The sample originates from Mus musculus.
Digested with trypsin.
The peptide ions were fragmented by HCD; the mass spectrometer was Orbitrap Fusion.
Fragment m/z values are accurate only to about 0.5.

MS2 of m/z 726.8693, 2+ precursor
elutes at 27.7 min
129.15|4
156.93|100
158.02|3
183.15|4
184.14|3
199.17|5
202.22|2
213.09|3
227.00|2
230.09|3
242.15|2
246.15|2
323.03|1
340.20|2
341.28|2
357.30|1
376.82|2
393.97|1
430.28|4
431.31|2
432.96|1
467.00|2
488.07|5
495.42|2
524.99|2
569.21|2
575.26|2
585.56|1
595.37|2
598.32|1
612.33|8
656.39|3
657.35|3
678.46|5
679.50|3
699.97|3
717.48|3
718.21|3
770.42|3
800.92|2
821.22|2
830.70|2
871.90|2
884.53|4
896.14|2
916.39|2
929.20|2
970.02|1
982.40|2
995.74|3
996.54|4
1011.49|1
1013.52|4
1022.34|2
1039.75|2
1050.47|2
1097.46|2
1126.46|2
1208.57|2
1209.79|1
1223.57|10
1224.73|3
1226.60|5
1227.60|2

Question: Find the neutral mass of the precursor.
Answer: Applying (m/z − 1.00728) × 2 yields 1451.724 Da.

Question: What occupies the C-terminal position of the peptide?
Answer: Lysine, symbol K.

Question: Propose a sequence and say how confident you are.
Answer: {"QTPIENNPEPSVK": "99%"}

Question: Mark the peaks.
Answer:
ion	m/z
y2	246.15
y4	430.28
y6	656.39
y7	770.42
y8	884.53
y9	1013.52
y11	1223.57
y11++	612.33
b2	230.09
y1-H2O	129.15
y9-NH3	996.54
b2-NH3	213.09
a2	202.22
y11 isotope	1224.73

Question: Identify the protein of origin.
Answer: Ankyrin repeat and sterile alpha motif domain-containing protein 1B (Anks1b, Q8BIZ1), residues 650 to 662.